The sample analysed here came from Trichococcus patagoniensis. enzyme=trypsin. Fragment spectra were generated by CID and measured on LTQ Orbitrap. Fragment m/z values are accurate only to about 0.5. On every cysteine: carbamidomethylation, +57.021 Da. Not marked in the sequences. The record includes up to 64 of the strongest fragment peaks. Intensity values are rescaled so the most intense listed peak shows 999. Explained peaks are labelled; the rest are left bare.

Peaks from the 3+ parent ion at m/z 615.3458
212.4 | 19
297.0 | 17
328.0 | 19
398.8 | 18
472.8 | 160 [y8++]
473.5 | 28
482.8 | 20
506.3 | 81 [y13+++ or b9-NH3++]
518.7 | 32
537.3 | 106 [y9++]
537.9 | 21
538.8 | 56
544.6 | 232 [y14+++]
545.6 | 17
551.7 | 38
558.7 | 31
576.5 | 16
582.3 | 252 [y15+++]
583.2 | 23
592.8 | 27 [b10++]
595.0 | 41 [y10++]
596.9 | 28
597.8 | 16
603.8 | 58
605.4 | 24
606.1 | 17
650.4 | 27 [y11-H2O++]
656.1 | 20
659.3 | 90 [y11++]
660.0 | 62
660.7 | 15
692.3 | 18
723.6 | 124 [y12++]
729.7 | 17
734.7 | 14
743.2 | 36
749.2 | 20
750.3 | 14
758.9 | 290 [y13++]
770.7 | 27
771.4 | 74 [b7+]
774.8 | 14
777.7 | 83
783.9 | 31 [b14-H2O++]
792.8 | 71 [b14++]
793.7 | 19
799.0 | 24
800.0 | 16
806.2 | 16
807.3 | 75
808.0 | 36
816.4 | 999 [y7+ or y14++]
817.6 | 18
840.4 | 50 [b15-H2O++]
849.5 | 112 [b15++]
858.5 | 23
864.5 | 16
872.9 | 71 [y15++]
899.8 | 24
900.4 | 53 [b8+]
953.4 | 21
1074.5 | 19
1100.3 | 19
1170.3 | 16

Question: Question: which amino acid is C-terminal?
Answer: Residue: lysine (K).

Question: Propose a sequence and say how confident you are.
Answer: VLDAKEDEQRLSLSIK
Assignment confidence: confident
Competing matches: none found

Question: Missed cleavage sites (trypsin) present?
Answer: 2 missed: after K5 and R10.

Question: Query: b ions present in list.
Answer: b7, b8, b10, b14 and b15.